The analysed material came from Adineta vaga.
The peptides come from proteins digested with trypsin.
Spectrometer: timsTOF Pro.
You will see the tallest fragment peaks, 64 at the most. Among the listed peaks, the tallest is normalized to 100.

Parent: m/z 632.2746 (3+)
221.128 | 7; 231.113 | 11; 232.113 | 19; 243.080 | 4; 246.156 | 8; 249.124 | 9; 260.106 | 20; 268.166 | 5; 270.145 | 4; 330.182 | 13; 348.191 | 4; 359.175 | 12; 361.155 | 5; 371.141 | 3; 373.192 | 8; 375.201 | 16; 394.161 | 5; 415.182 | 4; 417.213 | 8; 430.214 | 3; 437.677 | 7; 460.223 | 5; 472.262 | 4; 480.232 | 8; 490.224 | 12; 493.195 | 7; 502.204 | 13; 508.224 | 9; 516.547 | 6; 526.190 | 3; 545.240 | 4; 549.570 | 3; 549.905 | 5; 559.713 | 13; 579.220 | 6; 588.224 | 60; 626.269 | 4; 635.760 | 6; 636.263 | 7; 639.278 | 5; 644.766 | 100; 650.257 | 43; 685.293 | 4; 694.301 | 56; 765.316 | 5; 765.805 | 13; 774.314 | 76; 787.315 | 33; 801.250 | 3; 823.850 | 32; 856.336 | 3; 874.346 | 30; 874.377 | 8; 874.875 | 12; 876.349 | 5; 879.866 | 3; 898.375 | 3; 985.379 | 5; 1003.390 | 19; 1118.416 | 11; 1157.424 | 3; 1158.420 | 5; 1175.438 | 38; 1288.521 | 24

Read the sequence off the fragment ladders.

The precursor m/z of 632.2746 at charge 3+ translates to a neutral mass of 1893.802 Da.

y ladder (C-terminus first), start = water + proton (19.018):
y2 246.156: +227.138 = a gap, perhaps A + R, or L/I + N, or Q + V
y3 375.201: +129.045 = E
y4 490.224: +115.023 = D
y5 650.257: +160.033 = C(+57.02)
y6 787.315: +137.058 = H
y7 874.346: +87.031 = S
y8 1003.390: +129.044 = E
y9 1118.416: +115.026 = D
y10 1175.438: +57.022 = G
y11 1288.521: +113.083 = L/I
Taking the last y ion from MH+ leaves 606.29 = an open gap

b series, read from the N-terminus, beginning at a proton (1.007):
b2 249.124: +248.117 = a gap, perhaps F + T
b3 348.191: +99.067 = V
b4 508.224: +160.033 = C(+57.02)

Given the precursor mass, the b ion at 508.224 and the y ion at 1288.521 break bonds that are 99.07 apart: V

Partial sequence: [248.117 Da]VC[+57.0215]VLGDESHC[+57.0215]DE[227.138 Da]. Leu and Ile weigh the same, so both are written L.

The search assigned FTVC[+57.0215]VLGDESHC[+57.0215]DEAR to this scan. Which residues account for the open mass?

FT accounts for the 248.117 gap (calc. 248.116).
AR accounts for the 227.138 gap (calc. 227.138).
Whole peptide: calculated 1893.799 Da, measured 1893.802.

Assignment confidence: 99%
Marked peaks:
- 246.16: y2
- 375.20: y3
- 490.22: y4
- 650.26: y5
- 787.32: y6
- 394.16: y6++
- 874.35: y7
- 437.68: y7++
- 1003.39: y8
- 502.20: y8++
- 1118.42: y9
- 559.71: y9++
- 1175.44: y10
- 588.22: y10++
- 1288.52: y11
- 644.77: y11++
- 694.30: y12++
- 774.31: y13++
- 516.55: y13+++
- 823.85: y14++
- 549.57: y14+++
- 874.38: y15++
- 249.12: b2
- 348.19: b3
- 508.22: b4
- 856.34: y7-H2O
- 985.38: y8-H2O
- 493.20: y8-H2O++
- 1157.42: y10-H2O
- 1158.42: y10-NH3
- 579.22: y10-H2O++
- 635.76: y11-H2O++
- 685.29: y12-H2O++
- 765.32: y13-H2O++
- 765.81: y13-NH3++
- 231.11: b2-H2O
- 330.18: b3-H2O
- 221.13: a2
- 626.27: p-H2O+++
- 232.11: internal-VC[+57.0215]-CO
- 260.11: internal-VC[+57.0215]
- 359.18: internal-VC[+57.0215]V
- 361.16: internal-TVC[+57.0215]
- 373.19: internal-C[+57.0215]VL
- 415.18: internal-LGDE
- 430.21: internal-C[+57.0215]VLG
- 460.22: internal-TVC[+57.0215]V
- 472.26: internal-VC[+57.0215]VL
- 549.91: y14+++ iso1
- 636.26: y11-H2O++ iso1
- 874.88: y15++ iso1